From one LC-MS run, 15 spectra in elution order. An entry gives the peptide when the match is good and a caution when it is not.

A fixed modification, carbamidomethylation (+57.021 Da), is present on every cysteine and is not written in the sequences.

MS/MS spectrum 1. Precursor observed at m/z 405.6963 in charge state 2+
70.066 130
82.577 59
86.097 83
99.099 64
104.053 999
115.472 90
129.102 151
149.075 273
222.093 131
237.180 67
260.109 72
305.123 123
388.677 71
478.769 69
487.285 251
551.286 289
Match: MQGM(ox)SIK (low)
Interpreted peaks: 551.286 y5; 260.109 b2; 129.102 y1-H2O; 487.285 y5-CH4SO; 86.097 imm. L/I; 104.053 imm. M

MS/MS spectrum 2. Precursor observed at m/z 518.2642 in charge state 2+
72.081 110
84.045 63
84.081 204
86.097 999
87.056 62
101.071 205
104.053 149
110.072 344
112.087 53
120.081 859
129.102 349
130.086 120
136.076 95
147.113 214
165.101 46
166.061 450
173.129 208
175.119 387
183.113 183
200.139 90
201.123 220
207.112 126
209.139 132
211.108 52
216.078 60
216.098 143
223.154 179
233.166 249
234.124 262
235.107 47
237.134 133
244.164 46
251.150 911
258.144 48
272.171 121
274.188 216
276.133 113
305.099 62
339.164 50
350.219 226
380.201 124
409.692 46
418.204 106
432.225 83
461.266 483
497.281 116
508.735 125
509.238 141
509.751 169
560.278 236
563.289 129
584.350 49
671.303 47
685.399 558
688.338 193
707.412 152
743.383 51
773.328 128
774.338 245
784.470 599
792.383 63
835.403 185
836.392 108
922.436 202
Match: LSFQQQER (high)
Protein match: Cyclic GMP-AMP synthase-like (PSYICH_LOCUS8690, A0A9P0CUJ5)
Interpreted peaks: 175.119 y1; 432.225 y3; 560.278 y4; 688.338 y5; 835.403 y6; 418.204 y6++; 922.436 y7; 201.123 b2; 671.303 y5-NH3; 409.692 y6-NH3++; 183.113 b2-H2O; 173.129 a2; 509.751 p-NH3++; 84.045 imm. E-H2O; 86.097 imm. L/I; 101.071 imm. Q; 112.087 imm. R-NH3; 120.081 imm. F

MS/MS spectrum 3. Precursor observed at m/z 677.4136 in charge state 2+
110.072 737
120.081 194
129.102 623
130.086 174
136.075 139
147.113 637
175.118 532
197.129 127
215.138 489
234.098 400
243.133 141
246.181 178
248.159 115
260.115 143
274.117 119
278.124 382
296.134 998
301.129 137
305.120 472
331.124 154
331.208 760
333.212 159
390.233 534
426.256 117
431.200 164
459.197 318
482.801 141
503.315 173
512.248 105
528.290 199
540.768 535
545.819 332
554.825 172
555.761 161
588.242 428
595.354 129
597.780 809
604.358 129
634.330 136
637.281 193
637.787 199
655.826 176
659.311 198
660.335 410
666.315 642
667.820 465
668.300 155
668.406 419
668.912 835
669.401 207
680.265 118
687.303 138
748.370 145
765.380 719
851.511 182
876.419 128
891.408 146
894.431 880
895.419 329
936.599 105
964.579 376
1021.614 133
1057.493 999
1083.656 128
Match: NRKEPLLIGSVK (high)
Protein match: Fatty acid synthase (PSYICH_LOCUS15116, A0A9P0DBQ1)
Interpreted peaks: 147.113 y1; 246.181 y2; 333.212 y3; 390.233 y4; 503.315 y5; 1083.656 y10; 528.290 b4; 851.511 b7; 426.256 b7++; 964.579 b8; 482.801 b8++; 1021.614 b9; 554.825 b10++; 604.358 b11++; 129.102 y1-H2O; 130.086 y1-NH3; 545.819 b10-H2O++; 595.354 b11-H2O++; 936.599 a8; 668.406 p-H2O++

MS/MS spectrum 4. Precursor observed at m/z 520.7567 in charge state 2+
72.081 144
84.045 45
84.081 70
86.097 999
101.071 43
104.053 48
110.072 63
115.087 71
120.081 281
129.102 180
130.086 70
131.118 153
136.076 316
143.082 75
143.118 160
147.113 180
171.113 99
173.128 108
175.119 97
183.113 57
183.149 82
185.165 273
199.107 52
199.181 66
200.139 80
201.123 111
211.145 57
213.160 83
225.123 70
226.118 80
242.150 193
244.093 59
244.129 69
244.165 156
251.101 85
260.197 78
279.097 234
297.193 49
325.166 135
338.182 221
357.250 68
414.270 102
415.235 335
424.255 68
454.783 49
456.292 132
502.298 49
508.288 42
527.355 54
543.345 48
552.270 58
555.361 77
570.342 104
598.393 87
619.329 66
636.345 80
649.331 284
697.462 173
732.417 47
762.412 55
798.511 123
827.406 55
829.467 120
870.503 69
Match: YDLPVDYR (high)
Protein match: ribonuclease III (PSYICH_LOCUS11024, A0A9P0D668)
Interpreted peaks: 175.119 y1; 338.182 y2; 552.270 y4; 649.331 y5; 325.166 y5++; 762.412 y6; 279.097 b2; 251.101 a2; 72.081 imm. V; 86.097 imm. L/I; 136.076 imm. Y
Apparently also in the isolation window: AATVVAIGPLK (2+, m/z 520.33): 143.082 b2; 147.113 y1; 244.129 b3; 260.197 y2; 357.250 y3; 414.270 y4; 527.355 y5; 598.393 y6; 697.462 y7

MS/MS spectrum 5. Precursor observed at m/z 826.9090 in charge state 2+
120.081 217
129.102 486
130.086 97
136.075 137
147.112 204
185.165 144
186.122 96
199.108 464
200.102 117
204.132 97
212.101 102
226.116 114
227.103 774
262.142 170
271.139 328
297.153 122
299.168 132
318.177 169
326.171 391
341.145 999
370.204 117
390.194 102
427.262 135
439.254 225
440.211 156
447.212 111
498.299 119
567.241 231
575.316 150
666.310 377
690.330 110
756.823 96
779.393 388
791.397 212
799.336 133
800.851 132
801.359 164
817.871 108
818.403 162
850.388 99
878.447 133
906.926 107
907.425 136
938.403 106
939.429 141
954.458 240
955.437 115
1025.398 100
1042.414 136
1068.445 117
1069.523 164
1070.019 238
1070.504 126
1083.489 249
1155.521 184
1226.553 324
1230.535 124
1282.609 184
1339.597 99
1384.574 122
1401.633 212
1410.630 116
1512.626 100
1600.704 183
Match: KNAIAIQDFCMVDK (fairly high)
Protein match: Succinate--CoA ligase [GDP-forming] subunit beta, mitochondrial (PSYICH_LOCUS4622, A0A9P0CNI8)
Interpreted peaks: 147.112 y1; 262.142 y2; 799.336 y6; 1042.414 y8; 1155.521 y9; 1226.553 y10; 427.262 b4; 498.299 b5; 129.102 y1-H2O; 130.086 y1-NH3; 1025.398 y8-NH3; 226.116 b2-NH3; 297.153 b3-NH3; 818.403 p-NH3++; 120.081 imm. F

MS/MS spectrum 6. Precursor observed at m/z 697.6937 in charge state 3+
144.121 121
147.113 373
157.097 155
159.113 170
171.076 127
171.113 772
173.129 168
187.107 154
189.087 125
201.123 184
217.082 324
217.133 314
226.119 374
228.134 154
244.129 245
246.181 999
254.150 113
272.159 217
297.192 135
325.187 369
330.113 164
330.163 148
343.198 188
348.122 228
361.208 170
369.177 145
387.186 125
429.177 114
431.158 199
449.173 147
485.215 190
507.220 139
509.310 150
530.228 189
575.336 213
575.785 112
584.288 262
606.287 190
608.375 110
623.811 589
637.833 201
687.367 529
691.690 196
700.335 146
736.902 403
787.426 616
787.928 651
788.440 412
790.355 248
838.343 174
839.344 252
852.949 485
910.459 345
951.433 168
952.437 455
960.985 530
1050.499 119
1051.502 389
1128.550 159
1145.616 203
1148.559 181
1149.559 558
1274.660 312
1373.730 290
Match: GLTDMTVVENDKNVTLDVK (high)
Protein match: Obscurin (PSYICH_LOCUS8494, A0A9P0GFX6)
Interpreted peaks: 147.113 y1; 246.181 y2; 361.208 y3; 575.336 y5; 1145.616 y10; 1274.660 y11; 637.833 y11++; 1373.730 y12; 687.367 y12++; 736.902 y13++; 787.426 y14++; 852.949 y15++; 910.459 y16++; 960.985 y17++; 171.113 b2; 272.159 b3; 387.186 b4; 343.198 y3-H2O; 254.150 b3-H2O; 369.177 b4-H2O; 700.335 b7-H2O; 691.690 p-H2O+++; 173.129 internal-TV-CO; 189.087 internal-TD-CO; 201.123 internal-TV; 217.082 internal-TD; 244.129 internal-DK; 330.113 internal-TDM-H2O; 330.163 internal-LTD; 348.122 internal-TDM; 449.173 internal-TDMT; 787.928 y14++ isotope

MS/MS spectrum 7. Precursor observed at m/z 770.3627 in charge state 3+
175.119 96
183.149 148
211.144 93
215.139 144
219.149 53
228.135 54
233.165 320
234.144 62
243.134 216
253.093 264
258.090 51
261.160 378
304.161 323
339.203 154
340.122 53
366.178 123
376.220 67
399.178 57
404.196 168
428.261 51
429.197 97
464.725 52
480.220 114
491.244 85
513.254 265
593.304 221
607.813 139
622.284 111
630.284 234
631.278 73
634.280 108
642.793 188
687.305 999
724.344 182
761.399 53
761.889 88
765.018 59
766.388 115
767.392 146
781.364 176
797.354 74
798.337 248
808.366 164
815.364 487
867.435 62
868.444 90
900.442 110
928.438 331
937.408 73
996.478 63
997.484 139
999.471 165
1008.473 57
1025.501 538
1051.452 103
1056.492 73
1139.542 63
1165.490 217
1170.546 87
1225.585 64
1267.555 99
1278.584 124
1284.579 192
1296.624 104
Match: DHINLMGFAGNNPLQGPNDER (high)
Protein match: Purine nucleoside phosphorylase (PSYICH_LOCUS2166, A0A9P0CKA0)
Interpreted peaks: 175.119 y1; 304.161 y2; 630.284 y5; 687.305 y6; 815.364 y7; 1025.501 y9; 513.254 y9++; 1139.542 y10; 253.093 b2; 366.178 b3; 480.220 b4; 593.304 b5; 724.344 b6; 781.364 b7; 928.438 b8; 464.725 b8++; 999.471 b9; 1056.492 b10; 1170.546 b11; 1284.579 b12; 642.793 b12++; 797.354 y7-H2O; 798.337 y7-NH3; 399.178 y7-H2O++; 1008.473 y9-NH3; 1267.555 b12-NH3; 634.280 b12-NH3++; 900.442 a8; 183.149 internal-PL-CO; 211.144 internal-PL; 228.135 internal-IN; 339.203 internal-PLQ
Apparently also in the isolation window: LEADIETPFNNFK (2+, m/z 769.38): 243.134 b2; 429.197 b4; 766.388 y6; 867.435 y7; 996.478 y8

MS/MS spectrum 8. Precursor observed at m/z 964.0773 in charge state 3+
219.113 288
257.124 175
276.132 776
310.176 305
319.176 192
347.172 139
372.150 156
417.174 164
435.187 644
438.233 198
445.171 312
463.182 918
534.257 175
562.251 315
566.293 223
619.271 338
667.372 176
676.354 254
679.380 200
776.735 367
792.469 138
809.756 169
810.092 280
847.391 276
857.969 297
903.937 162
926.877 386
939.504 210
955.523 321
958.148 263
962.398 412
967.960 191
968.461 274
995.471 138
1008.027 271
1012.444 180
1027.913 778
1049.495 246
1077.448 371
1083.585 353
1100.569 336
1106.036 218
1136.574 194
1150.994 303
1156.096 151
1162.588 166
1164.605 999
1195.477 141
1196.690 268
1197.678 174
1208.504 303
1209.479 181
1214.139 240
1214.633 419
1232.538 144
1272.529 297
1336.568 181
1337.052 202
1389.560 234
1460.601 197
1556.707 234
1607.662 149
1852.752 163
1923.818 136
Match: AFGAGADFVMAGGMFAGHDECDGETIEK (high)
Protein match: GMP reductase (PSYICH_LOCUS10874, A0A9P0GF75)
Interpreted peaks: 676.354 y6; 1195.477 y10; 1389.560 y12; 1460.601 y13; 1607.662 y14; 1852.752 y17; 926.877 y17++; 1923.818 y18; 962.398 y18++; 1027.913 y19++; 1077.448 y20++; 1150.994 y21++; 1208.504 y22++; 1272.529 y24++; 1336.568 y26++; 219.113 b2; 276.132 b3; 347.172 b4; 319.176 a4; 257.124 internal-GAGA

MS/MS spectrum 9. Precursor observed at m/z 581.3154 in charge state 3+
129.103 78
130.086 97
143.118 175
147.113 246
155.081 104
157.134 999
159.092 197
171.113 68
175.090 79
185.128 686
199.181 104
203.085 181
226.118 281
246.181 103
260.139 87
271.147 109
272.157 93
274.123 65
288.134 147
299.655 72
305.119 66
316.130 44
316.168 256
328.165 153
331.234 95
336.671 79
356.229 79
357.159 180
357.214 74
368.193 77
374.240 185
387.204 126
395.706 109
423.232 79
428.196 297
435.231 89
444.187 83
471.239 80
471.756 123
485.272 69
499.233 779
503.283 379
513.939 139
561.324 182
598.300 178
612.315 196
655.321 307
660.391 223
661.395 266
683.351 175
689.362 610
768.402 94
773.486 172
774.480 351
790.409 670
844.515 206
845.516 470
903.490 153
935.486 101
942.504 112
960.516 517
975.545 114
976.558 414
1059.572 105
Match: LAPGAMAAVGLTWEQVK (high)
Protein match: Fatty acid synthase (PSYICH_LOCUS15116, A0A9P0DBQ1)
Interpreted peaks: 147.113 y1; 246.181 y2; 374.240 y3; 503.283 y4; 689.362 y5; 790.409 y6; 395.706 y6++; 903.490 y7; 960.516 y8; 1059.572 y9; 185.128 b2; 612.315 b7; 683.351 b8; 129.103 y1-H2O; 130.086 y1-NH3; 356.229 y3-H2O; 357.214 y3-NH3; 485.272 y4-H2O; 336.671 y5-NH3++; 942.504 y8-H2O; 471.756 y8-H2O++; 157.134 a2; 143.118 internal-AV-CO; 155.081 internal-PG; 171.113 internal-AV; 175.090 internal-AM-CO; 203.085 internal-AM; 226.118 internal-APG; 260.139 internal-TW-CO; 274.123 internal-AMA; 288.134 internal-TW; 316.130 internal-WE; 357.159 internal-PGAM; 428.196 internal-PGAMA; 444.187 internal-WEQ; 499.233 internal-PGAMAA; 159.092 imm. W
Apparently also in the isolation window: ALMALVTEALK (2+, m/z 580.34): 316.168 b3; 331.234 y3; 387.204 b4; 561.324 y5; 660.391 y6; 844.515 y8

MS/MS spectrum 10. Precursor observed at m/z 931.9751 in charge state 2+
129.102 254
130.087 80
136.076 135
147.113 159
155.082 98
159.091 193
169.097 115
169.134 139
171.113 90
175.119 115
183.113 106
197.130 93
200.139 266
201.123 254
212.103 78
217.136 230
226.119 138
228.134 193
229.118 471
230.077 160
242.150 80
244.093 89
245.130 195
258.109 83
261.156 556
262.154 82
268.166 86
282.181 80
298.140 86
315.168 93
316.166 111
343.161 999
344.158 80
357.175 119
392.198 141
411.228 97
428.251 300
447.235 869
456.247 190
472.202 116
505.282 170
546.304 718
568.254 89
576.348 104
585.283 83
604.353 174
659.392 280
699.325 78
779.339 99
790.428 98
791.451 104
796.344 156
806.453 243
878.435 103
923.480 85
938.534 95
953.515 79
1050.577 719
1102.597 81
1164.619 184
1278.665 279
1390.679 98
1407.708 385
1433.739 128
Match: LDNIENNPFFIVWNK (high)
Protein match: Vitellogenin domain-containing protein (PSYICH_LOCUS9674, A0A9P0D1N7)
Interpreted peaks: 147.113 y1; 261.156 y2; 447.235 y3; 546.304 y4; 659.392 y5; 806.453 y6; 953.515 y7; 1050.577 y8; 1164.619 y9; 1278.665 y10; 1407.708 y11; 229.118 b2; 343.161 b3; 456.247 b4; 585.283 b5; 699.325 b6; 129.102 y1-H2O; 130.087 y1-NH3; 1390.679 y11-NH3; 568.254 b5-NH3; 796.344 b7-NH3; 201.123 a2; 315.168 a3; 428.251 a4; 200.139 internal-NI-CO; 212.103 internal-NP; 228.134 internal-NI; 230.077 internal-DN; 244.093 internal-EN; 245.130 internal-PF; 357.175 internal-NIE; 392.198 internal-PFF; 472.202 internal-DNIE; 505.282 internal-PFFI; 604.353 internal-PFFIV; 790.428 internal-PFFIVW; 159.091 imm. W

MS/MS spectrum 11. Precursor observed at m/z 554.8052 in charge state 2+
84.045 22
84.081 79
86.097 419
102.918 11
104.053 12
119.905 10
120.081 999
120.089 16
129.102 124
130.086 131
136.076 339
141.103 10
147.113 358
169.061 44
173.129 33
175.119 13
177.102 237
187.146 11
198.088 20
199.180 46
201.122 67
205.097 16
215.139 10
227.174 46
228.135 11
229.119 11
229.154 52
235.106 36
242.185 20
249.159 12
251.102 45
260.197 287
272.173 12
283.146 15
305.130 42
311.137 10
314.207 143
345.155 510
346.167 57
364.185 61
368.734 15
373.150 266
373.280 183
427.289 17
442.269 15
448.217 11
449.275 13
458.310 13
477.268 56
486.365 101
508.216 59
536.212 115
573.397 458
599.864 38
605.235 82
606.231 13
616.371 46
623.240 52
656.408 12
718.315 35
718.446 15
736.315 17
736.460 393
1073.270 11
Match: (pyro)-QGGFYSILLK (high)
Protein match: Sphingomyelin phosphodiesterase (PSYICH_LOCUS5719, A0A9P0GCY2)
Interpreted peaks: 147.113 y1; 260.197 y2; 373.280 y3; 486.365 y4; 573.397 y5; 736.460 y6; 368.734 y6++; 442.269 y7++; 169.061 b2; 373.150 b4; 536.212 b5; 623.240 b6; 129.102 y1-H2O; 130.086 y1-NH3; 242.185 y2-H2O; 718.446 y6-H2O; 605.235 b6-H2O; 718.315 b7-H2O; 84.045 a1; 198.088 a3; 345.155 a4; 508.216 a5; 173.129 internal-SI-CO; 177.102 internal-GF-CO; 199.180 internal-IL-CO; 201.122 internal-SI; 205.097 internal-GF; 227.174 internal-IL; 251.102 internal-YS; 283.146 internal-FY-CO; 311.137 internal-FY; 314.207 internal-SIL; 364.185 internal-YSI; 427.289 internal-SILL; 477.268 internal-YSIL; 84.081 imm. K-NH3; 86.097 imm. L/I; 120.081 imm. F; 136.076 imm. Y

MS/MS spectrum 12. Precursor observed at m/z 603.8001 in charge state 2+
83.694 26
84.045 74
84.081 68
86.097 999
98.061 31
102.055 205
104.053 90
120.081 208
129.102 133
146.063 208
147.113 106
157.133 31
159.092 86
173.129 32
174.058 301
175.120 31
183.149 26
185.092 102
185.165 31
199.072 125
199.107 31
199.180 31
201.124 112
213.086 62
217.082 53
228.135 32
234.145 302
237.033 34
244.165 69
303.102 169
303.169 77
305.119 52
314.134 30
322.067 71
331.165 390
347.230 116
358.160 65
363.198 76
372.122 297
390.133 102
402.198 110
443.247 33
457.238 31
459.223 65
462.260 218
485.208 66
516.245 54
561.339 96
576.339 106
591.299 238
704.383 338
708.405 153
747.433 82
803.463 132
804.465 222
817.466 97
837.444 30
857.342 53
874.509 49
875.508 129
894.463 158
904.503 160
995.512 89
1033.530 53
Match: (ac)-MESLIEDISK (high)
Protein match: Cell division cycle protein 27 homolog (PSYICH_LOCUS7692, A0A9P0CUA0)
Interpreted peaks: 147.113 y1; 234.145 y2; 347.230 y3; 462.260 y4; 591.299 y5; 704.383 y6; 817.466 y7; 904.503 y8; 174.058 b1; 303.102 b2; 390.133 b3; 129.102 y1-H2O; 372.122 b3-H2O; 485.208 b4-H2O; 146.063 a1; 173.129 internal-SL-CO; 199.072 internal-ES-H2O; 201.124 internal-SL; 217.082 internal-ES; 358.160 internal-IED; 443.247 internal-ESLI; 84.045 imm. E-H2O; 84.081 imm. K-NH3; 86.097 imm. L/I; 102.055 imm. E; 104.053 imm. M

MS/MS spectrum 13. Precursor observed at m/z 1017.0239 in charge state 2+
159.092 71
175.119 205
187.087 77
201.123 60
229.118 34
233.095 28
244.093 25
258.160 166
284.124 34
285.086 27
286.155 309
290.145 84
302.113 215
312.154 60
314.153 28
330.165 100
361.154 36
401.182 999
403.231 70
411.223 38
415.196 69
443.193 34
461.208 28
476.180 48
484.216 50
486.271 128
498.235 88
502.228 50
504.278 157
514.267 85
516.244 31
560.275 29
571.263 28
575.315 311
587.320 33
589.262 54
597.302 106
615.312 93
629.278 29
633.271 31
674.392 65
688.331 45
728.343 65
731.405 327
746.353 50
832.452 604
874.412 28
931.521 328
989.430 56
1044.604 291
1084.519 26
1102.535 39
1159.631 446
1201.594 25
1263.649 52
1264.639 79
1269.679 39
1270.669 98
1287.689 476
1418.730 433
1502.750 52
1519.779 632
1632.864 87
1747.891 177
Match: VWDITMQDLVTGVATLDR (high)
Protein match: Phosphoribosylformylglycinamidine synthase (PSYICH_LOCUS4758, A0A9P0CKA6)
Interpreted peaks: 175.119 y1; 290.145 y2; 403.231 y3; 504.278 y4; 575.315 y5; 731.405 y7; 832.452 y8; 931.521 y9; 1044.604 y10; 1159.631 y11; 1287.689 y12; 1418.730 y13; 1519.779 y14; 1632.864 y15; 1747.891 y16; 286.155 b2; 401.182 b3; 514.267 b4; 615.312 b5; 746.353 b6; 874.412 b7; 1201.594 b10; 486.271 y4-H2O; 1269.679 y12-H2O; 1270.669 y12-NH3; 1502.750 y14-NH3; 597.302 b5-H2O; 728.343 b6-H2O; 1084.519 b9-H2O; 258.160 a2; 587.320 a5; 201.123 internal-VT; 229.118 internal-DI; 233.095 internal-TM; 244.093 internal-QD; 302.113 internal-WD; 312.154 internal-DIT-H2O; 330.165 internal-DIT; 361.154 internal-TMQ; 415.196 internal-WDI; 461.208 internal-DITM; 476.180 internal-TMQD; 516.244 internal-WDIT; 159.092 imm. W

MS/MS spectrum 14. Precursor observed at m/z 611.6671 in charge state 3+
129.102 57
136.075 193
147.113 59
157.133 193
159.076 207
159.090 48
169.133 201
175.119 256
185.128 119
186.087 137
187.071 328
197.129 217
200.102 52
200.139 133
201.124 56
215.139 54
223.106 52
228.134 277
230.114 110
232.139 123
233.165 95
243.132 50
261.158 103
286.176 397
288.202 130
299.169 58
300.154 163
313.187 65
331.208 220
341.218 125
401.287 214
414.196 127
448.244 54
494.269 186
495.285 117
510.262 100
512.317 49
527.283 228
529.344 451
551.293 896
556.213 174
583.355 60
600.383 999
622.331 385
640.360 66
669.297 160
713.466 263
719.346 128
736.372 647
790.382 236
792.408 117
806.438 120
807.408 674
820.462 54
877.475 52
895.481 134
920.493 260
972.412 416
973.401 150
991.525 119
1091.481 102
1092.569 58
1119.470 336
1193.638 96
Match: DALNLLTTAIANAGYVGR (high)
Protein match: Enolase (PSYICH_LOCUS12125, A0A9P0D6B8)
Interpreted peaks: 175.119 y1; 232.139 y2; 331.208 y3; 494.269 y4; 551.293 y5; 622.331 y6; 736.372 y7; 807.408 y8; 920.493 y9; 991.525 y10; 1092.569 y11; 1193.638 y12; 187.071 b2; 300.154 b3; 414.196 b4; 527.283 b5; 640.360 b6; 719.346 y7-NH3; 790.382 y8-NH3; 510.262 b5-NH3; 895.481 b9-H2O; 159.076 a2; 157.133 internal-AL-CO; 185.128 internal-AL; 186.087 internal-AN; 197.129 internal-LT-H2O; 200.139 internal-LN-CO; 215.139 internal-LT; 228.134 internal-LN; 286.176 internal-TAI; 299.169 internal-ALN; 341.218 internal-LNL; 136.075 imm. Y

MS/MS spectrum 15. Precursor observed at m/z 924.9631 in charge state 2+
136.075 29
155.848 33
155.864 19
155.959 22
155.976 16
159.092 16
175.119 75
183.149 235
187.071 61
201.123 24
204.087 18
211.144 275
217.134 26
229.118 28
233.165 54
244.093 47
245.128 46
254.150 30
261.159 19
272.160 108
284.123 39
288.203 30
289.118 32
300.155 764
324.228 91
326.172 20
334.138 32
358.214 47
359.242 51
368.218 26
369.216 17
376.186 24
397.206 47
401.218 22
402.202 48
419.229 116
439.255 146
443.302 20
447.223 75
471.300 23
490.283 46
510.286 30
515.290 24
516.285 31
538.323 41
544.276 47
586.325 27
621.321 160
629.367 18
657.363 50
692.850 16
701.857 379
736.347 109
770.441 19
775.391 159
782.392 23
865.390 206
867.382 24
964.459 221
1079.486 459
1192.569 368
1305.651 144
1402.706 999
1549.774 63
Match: ADIFPLLDVEDMMALR (high)
Protein match: Calponin-homology (CH) domain-containing protein (PSYICH_LOCUS10313, A0A9P0CZX9)
Interpreted peaks: 175.119 y1; 288.203 y2; 359.242 y3; 490.283 y4; 621.321 y5; 736.347 y6; 865.390 y7; 964.459 y8; 1079.486 y9; 1192.569 y10; 1305.651 y11; 1402.706 y12; 701.857 y12++; 1549.774 y13; 775.391 y13++; 187.071 b2; 300.155 b3; 447.223 b4; 544.276 b5; 657.363 b6; 770.441 b7; 692.850 y12-H2O++; 272.160 a3; 419.229 a4; 516.285 a5; 629.367 a6; 183.149 internal-PL-CO; 201.123 internal-DI-CO; 211.144 internal-PL; 217.134 internal-FP-CO; 229.118 internal-DI; 233.165 internal-IF-CO; 245.128 internal-FP; 261.159 internal-IF; 324.228 internal-PLL; 358.214 internal-IFP; 376.186 internal-DIF; 439.255 internal-PLLD; 471.300 internal-IFPL; 538.323 internal-PLLDV

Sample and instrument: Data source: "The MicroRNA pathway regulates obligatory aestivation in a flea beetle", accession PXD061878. The sample is from Psylliodes chrysocephalus. Sample details: material: whole body, adult females (pool of 4). Proteolytic enzyme: trypsin. Acquisition: HCD on Q Exactive.